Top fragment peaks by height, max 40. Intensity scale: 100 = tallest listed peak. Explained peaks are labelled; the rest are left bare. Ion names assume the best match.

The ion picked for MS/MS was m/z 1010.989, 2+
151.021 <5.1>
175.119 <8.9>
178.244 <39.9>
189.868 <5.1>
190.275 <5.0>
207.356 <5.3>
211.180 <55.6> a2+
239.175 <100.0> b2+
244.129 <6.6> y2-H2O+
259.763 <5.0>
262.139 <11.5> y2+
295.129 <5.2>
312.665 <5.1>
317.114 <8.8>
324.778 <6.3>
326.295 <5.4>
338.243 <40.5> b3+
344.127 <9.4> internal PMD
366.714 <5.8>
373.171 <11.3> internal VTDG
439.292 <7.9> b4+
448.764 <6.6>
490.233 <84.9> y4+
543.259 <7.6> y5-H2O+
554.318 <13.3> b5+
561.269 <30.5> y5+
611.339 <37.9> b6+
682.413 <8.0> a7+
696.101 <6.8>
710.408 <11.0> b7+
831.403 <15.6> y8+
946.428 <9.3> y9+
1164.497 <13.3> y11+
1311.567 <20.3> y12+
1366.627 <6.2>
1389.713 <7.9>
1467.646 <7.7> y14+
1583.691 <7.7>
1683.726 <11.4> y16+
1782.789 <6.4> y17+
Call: [+26.0157]-IVVTDGVFSMDGNVAPMDK
ID confidence: 90%
Other contenders: none in contention
PTMs: an acetaldehyde adduct on the N-terminus | Explained intensity: 78% | Source protein: 2-amino-3-ketobutyrate coenzyme A ligase (kbl, A0A2G9II59)

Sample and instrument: This sample is of Prevotella intermedia ATCC 25611 = DSM 20706 origin. Sample details: strain: ATCC 25611. The digestion used trypsin. Instrument | Orbitrap Fusion Lumos.